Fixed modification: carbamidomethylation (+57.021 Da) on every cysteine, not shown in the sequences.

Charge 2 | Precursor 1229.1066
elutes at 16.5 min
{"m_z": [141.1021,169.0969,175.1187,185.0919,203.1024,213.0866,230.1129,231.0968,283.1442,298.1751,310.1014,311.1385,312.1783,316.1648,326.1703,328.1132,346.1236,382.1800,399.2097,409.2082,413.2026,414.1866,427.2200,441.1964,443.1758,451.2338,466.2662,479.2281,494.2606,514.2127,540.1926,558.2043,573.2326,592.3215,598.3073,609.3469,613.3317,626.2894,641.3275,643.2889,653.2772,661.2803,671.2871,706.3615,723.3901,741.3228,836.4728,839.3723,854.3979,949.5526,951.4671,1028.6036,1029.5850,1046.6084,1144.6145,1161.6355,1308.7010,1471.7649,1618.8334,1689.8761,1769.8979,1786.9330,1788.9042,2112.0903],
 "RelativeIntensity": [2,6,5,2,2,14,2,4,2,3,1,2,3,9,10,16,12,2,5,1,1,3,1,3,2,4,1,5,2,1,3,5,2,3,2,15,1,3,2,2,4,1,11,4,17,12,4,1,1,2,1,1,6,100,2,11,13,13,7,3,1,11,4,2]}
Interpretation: TEDPDLPAFYFDPLINPISHR
Assignment confidence: near certain, 99%
Not ruled out: -
Formula: C114H165N27O34; Mass error: -1.0 ppm; Measured neutral mass: 2456.199 Da; Residues whose order the peaks leave open: T1-E2, P17-I18
Assignments: y9 = 1046.6084 | y6 = 723.3901 | b3-18 = 328.1132 | y5 = 609.3469 | b2-18 = 213.0866 | y12 = 1471.7649 | y11 = 1308.7010 | b3 = 346.1236 | PAFYFD internal = 741.3228 | y10 = 1161.6355 | b6 = 671.2871 | y15 = 1786.9330 | PDL internal = 326.1703 | PAF internal = 316.1648 | y13 = 1618.8334 | y9-17 = 1029.5850 | PA internal = 169.0969 | b5 = 558.2043 | y3 = 399.2097 | y1 = 175.1187 | PAFY internal = 479.2281 | y7 = 836.4728 | b2 = 231.0968 | y6-17 = 706.3615 | b6-18 = 653.2772 | y14 = 1689.8761 | y2 = 312.1783 | b5-18 = 540.1926 | PIS internal = 298.1751 | DPDL internal = 441.1964 | y5-17 = 592.3215 | FY internal = 311.1385 | a2 = 203.1024 | a6 = 643.2889 | PDLPA internal = 494.2606 | FY-28 internal = 283.1442 | y10-17 = 1144.6145 | FYFD internal = 573.2326 | PA-28 internal = 141.1021 | y3-17 = 382.1800 | b4 = 443.1758 | y8 = 949.5526 | PDLPAF internal = 641.3275 | y18 = 2112.0903 | b8 = 839.3723 | y9-18 = 1028.6036 | y15-17 = 1769.8979

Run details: Digested with trypsin. Spectra were acquired on Orbitrap Fusion Lumos.